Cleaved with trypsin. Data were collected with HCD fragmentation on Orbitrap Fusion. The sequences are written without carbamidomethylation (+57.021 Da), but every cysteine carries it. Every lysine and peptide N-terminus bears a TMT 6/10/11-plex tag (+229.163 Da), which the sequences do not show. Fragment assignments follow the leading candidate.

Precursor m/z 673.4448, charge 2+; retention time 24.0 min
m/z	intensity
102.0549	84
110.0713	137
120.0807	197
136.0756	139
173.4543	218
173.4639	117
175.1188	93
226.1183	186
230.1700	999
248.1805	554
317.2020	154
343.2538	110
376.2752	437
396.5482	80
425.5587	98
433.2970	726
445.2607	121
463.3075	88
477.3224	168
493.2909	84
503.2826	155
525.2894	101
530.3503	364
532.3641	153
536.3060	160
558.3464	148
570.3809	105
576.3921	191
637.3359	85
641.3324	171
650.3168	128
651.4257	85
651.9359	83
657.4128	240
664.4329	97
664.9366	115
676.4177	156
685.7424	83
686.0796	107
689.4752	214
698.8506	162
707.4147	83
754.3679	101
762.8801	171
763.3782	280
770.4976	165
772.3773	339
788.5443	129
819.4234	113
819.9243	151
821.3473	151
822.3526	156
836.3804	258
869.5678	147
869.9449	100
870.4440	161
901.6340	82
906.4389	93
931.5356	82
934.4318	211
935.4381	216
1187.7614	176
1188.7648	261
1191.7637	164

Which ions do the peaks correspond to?
376.2752 is y1, 477.3224 is y2, 576.3921 is y3, 689.4752 is y4, 788.5443 is y5, 901.6340 is y6, 317.2020 is b1, 445.2607 is b2, 558.3464 is b3, 657.4128 is b4, 770.4976 is b5, 869.5678 is b6, 530.3503 is a3, 664.4329 is precursor-H2O++, 664.9366 is precursor-NH3++, 230.1700 is intact tag

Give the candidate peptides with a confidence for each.
SQLVLVTK, almost certain, 99%

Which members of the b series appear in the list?
b1, b2, b3, b4, b5 and b6.

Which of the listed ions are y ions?
y1, y2, y3, y4, y5 and y6.

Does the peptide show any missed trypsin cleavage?
None were missed.

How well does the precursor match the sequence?
Compared with the calculated m/z (673.4446), the error amounts to +0.3 ppm.